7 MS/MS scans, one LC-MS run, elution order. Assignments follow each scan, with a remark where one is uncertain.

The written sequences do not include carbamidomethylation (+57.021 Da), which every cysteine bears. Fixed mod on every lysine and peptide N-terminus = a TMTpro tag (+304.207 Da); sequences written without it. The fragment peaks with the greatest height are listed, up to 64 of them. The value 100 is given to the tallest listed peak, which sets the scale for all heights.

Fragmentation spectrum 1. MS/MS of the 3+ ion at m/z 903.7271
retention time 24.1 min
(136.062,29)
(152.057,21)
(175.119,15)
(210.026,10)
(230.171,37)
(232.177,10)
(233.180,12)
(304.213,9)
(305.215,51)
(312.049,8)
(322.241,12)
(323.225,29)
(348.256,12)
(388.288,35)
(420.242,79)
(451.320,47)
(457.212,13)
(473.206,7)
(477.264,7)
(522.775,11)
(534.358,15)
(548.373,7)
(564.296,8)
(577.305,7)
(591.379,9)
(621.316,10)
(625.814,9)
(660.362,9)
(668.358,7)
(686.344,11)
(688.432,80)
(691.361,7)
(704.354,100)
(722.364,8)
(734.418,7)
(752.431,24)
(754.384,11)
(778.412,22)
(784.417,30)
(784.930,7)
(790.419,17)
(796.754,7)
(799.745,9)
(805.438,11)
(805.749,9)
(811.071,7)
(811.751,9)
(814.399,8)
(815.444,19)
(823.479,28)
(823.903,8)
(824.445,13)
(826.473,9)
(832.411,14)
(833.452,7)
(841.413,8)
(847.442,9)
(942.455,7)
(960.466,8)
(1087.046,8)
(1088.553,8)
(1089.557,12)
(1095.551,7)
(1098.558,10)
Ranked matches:
1) DGSGTPS[+79.9663]RHSLSGS[+79.9663]S[+79.9663]PGM[+15.9949]K 30%
2) DGSGTPS[+79.9663]RHSLS[+79.9663]GSS[+79.9663]PGM[+15.9949]K 20%
3) DGSGT[+79.9663]PSRHSLSGS[+79.9663]S[+79.9663]PGM[+15.9949]K 10%
4) DGSGT[+79.9663]PSRHSLS[+79.9663]GSS[+79.9663]PGM[+15.9949]K 5%
The site of the modification is ambiguous.
Fragment assignments, assuming the first: 451.320 (y1) | 752.431 (y4) | 420.242 (b1) | 477.264 (b2) | 564.296 (b3) | 621.316 (b4) | 722.364 (b5) | 534.358 (y2-CH4SO) | 591.379 (y3-CH4SO) | 688.432 (y4-CH4SO) | 734.418 (y4-H2O) | 704.354 (b5-H2O) | 522.775 (b8-H3PO4^2+) | 691.361 (b11-H3PO4^2+) | 305.215 (intact tag)

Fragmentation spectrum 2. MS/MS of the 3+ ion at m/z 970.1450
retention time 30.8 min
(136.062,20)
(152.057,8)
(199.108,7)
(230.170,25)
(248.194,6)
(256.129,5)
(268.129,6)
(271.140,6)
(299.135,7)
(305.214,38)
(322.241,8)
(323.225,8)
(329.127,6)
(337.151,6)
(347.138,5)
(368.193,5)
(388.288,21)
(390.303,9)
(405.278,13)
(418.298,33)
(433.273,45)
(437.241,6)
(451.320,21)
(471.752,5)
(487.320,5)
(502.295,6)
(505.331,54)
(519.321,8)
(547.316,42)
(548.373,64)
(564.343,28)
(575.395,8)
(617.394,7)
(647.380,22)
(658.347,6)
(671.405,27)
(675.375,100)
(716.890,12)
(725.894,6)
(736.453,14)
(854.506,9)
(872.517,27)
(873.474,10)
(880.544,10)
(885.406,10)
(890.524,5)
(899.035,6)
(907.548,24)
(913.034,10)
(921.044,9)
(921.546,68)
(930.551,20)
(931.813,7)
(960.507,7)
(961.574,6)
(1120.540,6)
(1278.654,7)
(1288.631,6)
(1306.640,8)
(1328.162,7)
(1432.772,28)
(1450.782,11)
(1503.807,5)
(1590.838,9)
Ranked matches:
1) QNQPTSCVSAPASSETSRS[+79.9663]PK at M+1 85%
2) QNQPTSCVSAPASSETS[+79.9663]RSPK at M+1 10%
The site of the modification is ambiguous.
Fragment assignments, assuming the first: 451.320 (y1) | 548.373 (y2) | 433.273 (b1) | 547.316 (b2) | 675.375 (b3) | 873.474 (b5) | 960.507 (b6) | 1120.540 (b7) | 1306.640 (b9) | 617.394 (y3-H3PO4) | 961.574 (y6-H3PO4) | 1432.772 (y11-H3PO4) | 716.890 (y11-H3PO4^2+) | 1503.807 (y12-H3PO4) | 1590.838 (y13-H3PO4) | 658.347 (b3-NH3) | 1288.631 (b9-H2O) | 405.278 (a1) | 519.321 (a2) | 647.380 (a3) | 199.108 (internal PT) | 256.129 (internal SAP) | 329.127 (internal SCV-H2O) | 347.138 (internal SCV) | 305.214 (intact tag)

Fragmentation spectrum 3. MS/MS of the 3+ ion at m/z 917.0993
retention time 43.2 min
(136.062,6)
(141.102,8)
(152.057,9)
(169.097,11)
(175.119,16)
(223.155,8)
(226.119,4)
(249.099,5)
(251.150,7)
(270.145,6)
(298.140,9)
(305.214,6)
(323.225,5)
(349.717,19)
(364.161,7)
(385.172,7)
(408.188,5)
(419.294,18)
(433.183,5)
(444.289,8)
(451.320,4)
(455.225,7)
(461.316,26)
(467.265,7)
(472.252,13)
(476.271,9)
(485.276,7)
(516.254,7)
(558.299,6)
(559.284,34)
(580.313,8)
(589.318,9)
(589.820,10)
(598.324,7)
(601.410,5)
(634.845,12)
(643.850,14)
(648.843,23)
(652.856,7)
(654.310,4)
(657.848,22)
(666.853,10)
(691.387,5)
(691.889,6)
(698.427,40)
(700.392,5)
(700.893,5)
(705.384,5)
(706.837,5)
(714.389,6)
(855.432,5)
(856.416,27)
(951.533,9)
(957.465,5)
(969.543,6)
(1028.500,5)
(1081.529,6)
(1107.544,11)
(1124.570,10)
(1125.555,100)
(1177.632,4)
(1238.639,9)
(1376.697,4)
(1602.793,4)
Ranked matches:
1) RPASPS[+79.9663]SPEHLPAT[+79.9663]PAESPAQ[+0.9840]R at M+1 90%
Fragment assignments: 175.119 (y1) | 472.252 (y4) | 559.284 (y5) | 856.416 (y8) | 461.316 (b1) | 455.225 (y4-NH3) | 1107.544 (y11-H3PO4) | 698.427 (b4-H2O) | 349.717 (b4-H2O^2+) | 969.543 (b7-H3PO4) | 485.276 (b7-H3PO4^2+) | 598.324 (b9-H3PO4^2+) | 666.853 (b10-H3PO4^2+) | 706.837 (b10-H2O^2+) | 601.410 (a3) | 298.140 (internal PAE) | 364.161 (internal PEH) | 385.172 (internal PAES) | 305.214 (intact tag)

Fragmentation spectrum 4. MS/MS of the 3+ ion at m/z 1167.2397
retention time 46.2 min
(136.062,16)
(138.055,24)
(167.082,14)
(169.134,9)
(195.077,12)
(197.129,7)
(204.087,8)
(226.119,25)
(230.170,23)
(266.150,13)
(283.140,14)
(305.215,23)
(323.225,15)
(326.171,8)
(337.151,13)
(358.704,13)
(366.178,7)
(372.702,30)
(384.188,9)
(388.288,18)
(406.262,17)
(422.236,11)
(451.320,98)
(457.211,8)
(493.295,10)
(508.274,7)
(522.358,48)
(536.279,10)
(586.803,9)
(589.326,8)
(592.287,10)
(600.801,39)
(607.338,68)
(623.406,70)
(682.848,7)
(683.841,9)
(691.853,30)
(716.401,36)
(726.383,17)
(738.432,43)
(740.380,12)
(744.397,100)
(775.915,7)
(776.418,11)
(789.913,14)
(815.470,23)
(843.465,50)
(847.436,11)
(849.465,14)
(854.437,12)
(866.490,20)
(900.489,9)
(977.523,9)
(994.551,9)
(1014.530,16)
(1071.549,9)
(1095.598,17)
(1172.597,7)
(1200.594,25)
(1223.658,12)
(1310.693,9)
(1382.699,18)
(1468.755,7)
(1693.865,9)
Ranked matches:
1) TSNHVGNGEIS[+79.9663]PVEPQGTSGATQQDTAK at M+1 99%
Fragment assignments: 451.320 (y1) | 522.358 (y2) | 623.406 (y3) | 738.432 (y4) | 866.490 (y5) | 994.551 (y6) | 1095.598 (y7) | 1223.658 (y9) | 1310.693 (y10) | 1468.755 (y12) | 1693.865 (y14) | 847.436 (y14^2+) | 406.262 (b1) | 493.295 (b2) | 607.338 (b3) | 744.397 (b4) | 372.702 (b4^2+) | 843.465 (b5) | 422.236 (b5^2+) | 900.489 (b6) | 1014.530 (b7) | 1071.549 (b8) | 536.279 (b8^2+) | 1200.594 (b9) | 600.801 (b9^2+) | 849.465 (y5-NH3) | 977.523 (y6-NH3) | 589.326 (b3-H2O) | 726.383 (b4-H2O) | 592.287 (b9-NH3^2+) | 1382.699 (b11-H3PO4) | 691.853 (b11-H3PO4^2+) | 740.380 (b12-H3PO4^2+) | 789.913 (b13-H3PO4^2+) | 854.437 (b14-H3PO4^2+) | 716.401 (a4) | 815.470 (a5) | 1172.597 (a9) | 169.134 (internal PV-CO) | 197.129 (internal PV) | 226.119 (internal PQ) | 283.140 (internal PQG) | 326.171 (internal PVE) | 384.188 (internal PQGT) | 305.215 (intact tag)

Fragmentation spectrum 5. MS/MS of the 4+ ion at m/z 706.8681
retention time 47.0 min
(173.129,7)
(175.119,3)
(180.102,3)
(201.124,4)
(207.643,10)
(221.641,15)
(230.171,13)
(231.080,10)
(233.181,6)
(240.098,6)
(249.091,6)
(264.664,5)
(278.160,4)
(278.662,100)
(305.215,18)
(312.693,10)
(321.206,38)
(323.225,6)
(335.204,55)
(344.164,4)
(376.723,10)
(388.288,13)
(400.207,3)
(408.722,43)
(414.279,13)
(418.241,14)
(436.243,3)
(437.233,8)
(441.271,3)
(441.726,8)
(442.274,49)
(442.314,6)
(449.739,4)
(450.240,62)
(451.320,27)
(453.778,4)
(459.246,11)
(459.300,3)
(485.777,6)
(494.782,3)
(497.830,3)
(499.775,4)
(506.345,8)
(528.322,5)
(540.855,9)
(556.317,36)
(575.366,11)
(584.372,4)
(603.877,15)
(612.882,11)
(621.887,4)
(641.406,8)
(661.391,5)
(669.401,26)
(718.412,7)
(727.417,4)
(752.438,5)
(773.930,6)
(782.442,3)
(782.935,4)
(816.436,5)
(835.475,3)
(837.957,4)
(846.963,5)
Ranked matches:
1) HNLM[+15.9949]TVEQNN[+0.9840]GS[+79.9663]SQKK 60%
2) HNLM[+15.9949]TVEQN[+0.9840]NGS[+79.9663]SQKK 10%
Fragment assignments, assuming the first: 451.320 (y1) | 442.314 (y2^2+) | 506.345 (y3^2+) | 442.274 (b1) | 221.641 (b1^2+) | 556.317 (b2) | 278.662 (b2^2+) | 669.401 (b3) | 335.204 (b3^2+) | 816.436 (b4) | 408.722 (b4^2+) | 459.246 (b5^2+) | 497.830 (y3-NH3^2+) | 540.855 (y4-H2O^2+) | 584.372 (y5-H3PO4^2+) | 612.882 (y6-H3PO4^2+) | 727.417 (y8-H3PO4^2+) | 752.438 (b4-CH4SO) | 400.207 (b4-NH3^2+) | 450.240 (b5-H2O^2+) | 499.775 (b6-H2O^2+) | 414.279 (a1) | 528.322 (a2) | 641.406 (a3) | 173.129 (internal TV-CO) | 201.124 (internal TV) | 231.080 (internal M[+15.9949]T-H2O) | 249.091 (internal M[+15.9949]T) | 305.215 (intact tag)

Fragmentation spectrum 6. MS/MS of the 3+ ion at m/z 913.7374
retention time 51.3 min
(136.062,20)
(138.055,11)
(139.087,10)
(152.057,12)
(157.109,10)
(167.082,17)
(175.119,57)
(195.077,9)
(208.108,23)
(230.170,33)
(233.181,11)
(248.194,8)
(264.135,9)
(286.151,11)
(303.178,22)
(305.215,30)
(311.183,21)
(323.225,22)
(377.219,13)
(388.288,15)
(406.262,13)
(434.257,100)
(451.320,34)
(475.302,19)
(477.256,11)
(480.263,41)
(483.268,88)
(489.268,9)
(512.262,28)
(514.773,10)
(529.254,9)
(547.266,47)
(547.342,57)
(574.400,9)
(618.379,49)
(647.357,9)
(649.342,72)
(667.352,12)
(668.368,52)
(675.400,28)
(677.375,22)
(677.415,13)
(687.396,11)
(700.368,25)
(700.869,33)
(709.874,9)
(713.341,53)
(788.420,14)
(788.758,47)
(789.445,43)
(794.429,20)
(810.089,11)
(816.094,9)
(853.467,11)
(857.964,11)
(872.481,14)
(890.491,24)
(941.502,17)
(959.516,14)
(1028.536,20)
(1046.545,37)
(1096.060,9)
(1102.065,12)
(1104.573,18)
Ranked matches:
1) ELAGNTSS[+79.9663]PPLS[+79.9663]PGRPS[+79.9663]PM[+15.9949]QR 90%
2) ELAGNTS[+79.9663]SPPLS[+79.9663]PGRPS[+79.9663]PM[+15.9949]QR 5%
The site of the modification is ambiguous.
Fragment assignments, assuming the first: 175.119 (y1) | 303.178 (y2) | 547.266 (y4) | 434.257 (b1) | 547.342 (b2) | 618.379 (b3) | 675.400 (b4) | 789.445 (b5) | 890.491 (b6) | 157.109 (y1-H2O) | 286.151 (y2-NH3) | 483.268 (y4-CH4SO) | 529.254 (y4-H2O) | 713.341 (y6-H3PO4) | 512.262 (y9-H3PO4^2+) | 872.481 (b6-H2O) | 959.516 (b7-H2O) | 1046.545 (b8-H3PO4) | 406.262 (a1) | 311.183 (internal PGR) | 305.215 (intact tag)

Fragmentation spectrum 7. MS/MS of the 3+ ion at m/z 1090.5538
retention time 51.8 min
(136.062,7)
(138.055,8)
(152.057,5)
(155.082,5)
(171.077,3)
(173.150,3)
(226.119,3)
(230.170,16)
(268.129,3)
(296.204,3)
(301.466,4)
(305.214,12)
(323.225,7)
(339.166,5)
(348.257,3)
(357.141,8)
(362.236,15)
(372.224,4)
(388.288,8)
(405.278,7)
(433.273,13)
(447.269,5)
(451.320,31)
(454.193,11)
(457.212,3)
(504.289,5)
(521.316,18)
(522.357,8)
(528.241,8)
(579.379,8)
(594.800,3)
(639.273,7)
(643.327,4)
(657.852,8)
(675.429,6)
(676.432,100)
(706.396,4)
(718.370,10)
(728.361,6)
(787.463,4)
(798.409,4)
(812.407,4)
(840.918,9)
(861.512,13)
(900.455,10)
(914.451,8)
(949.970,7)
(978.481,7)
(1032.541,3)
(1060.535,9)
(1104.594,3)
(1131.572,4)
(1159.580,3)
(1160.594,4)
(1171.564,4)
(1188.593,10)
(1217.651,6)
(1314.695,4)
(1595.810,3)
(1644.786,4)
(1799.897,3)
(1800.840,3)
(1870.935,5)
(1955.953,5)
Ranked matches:
1) GAP[+15.9949]GDRGEAGPP[+15.9949]GPAGFAGPP[+15.9949]GADGQPGAK 70%
Fragment assignments: 451.320 (y1) | 522.357 (y2) | 579.379 (y3) | 676.432 (y4) | 861.512 (y6) | 1104.594 (y9) | 1217.651 (y10) | 1314.695 (y11) | 657.852 (y11^2+) | 362.236 (b1) | 433.273 (b2) | 718.370 (b5) | 1060.535 (b8) | 1131.572 (b9) | 1188.593 (b10) | 594.800 (b10^2+) | 643.327 (b11^2+) | 728.361 (b13^2+) | 812.407 (b15^2+) | 840.918 (b16^2+) | 914.451 (b17^2+) | 949.970 (b18^2+) | 1955.953 (b19) | 978.481 (b19^2+) | 787.463 (y5-NH3) | 1171.564 (b10-NH3) | 405.278 (a2) | 1032.541 (a8) | 1160.594 (a10) | 155.082 (internal GP) | 171.077 (internal P[+15.9949]G) | 226.119 (internal QP) | 268.129 (internal GPP[+15.9949]) | 339.166 (internal AGPP[+15.9949]) | 357.141 (internal AP[+15.9949]GD) | 454.193 (internal PP[+15.9949]GAD) | 305.214 (intact tag)

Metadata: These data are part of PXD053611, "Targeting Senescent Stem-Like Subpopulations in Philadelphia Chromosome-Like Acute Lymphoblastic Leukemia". Species sampled: Mus musculus. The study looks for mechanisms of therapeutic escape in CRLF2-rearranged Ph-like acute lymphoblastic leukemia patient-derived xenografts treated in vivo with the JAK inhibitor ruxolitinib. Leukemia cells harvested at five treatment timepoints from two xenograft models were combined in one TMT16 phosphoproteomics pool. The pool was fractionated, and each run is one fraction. Sample conditions: run type: fraction series; material: leukemia cells from xenograft; health: CRLF2-rearranged Ph-like B-cell acute lymphoblastic leukemia; treatment: ruxolitinib in vivo; extract: TiO2 phosphopeptide enrichment; mixed channels: ruxolitinib 0, 3, 7, 28, 56 days in two xenograft models; fraction: 17. The digestion used trypsin. These are HCD spectra acquired on Q Exactive HF.